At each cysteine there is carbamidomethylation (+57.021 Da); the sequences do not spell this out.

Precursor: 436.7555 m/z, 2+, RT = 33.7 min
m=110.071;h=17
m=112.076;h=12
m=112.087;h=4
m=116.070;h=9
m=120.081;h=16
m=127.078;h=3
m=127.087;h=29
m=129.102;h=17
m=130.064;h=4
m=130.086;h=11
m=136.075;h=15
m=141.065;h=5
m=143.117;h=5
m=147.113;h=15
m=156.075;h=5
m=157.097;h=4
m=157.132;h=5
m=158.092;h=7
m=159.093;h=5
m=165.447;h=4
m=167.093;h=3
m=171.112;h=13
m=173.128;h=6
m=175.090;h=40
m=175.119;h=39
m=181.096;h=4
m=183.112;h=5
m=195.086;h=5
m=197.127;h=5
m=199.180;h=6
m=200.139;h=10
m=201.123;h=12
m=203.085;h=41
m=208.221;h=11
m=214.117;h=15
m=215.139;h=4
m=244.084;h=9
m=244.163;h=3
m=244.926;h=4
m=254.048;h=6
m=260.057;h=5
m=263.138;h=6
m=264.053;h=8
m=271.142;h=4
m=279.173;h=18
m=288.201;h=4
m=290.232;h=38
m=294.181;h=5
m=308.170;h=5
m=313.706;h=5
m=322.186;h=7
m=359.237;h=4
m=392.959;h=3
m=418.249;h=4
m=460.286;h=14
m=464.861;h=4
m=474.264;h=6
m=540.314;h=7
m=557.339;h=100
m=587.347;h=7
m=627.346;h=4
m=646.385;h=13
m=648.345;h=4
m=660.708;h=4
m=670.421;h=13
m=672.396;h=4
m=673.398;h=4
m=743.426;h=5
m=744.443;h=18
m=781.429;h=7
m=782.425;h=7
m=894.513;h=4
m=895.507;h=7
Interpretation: AMIPTLAR
Conf.: very strong
Other possibilities: none close
PTMs: none; Chemical formula: C38H69N11O10S; Theoretical neutral mass: 871.4950 Da; Backbone bonds with an ion: 6 of 7; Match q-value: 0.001
Assigned peaks: 112.09 imm R-NH3 | 158.09 y1-NH3 | 175.09 a2 | 175.12 y1 | 203.09 b2 | 279.17 y5^2 | 359.24 y3 | 460.29 y4 | 540.31 y5-NH3 | 557.34 y5 | 627.35 b6 | 670.42 y6

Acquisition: Proteolysis was carried out with trypsin. Tandem mass spectra were obtained on Q Exactive by means of HCD fragmentation.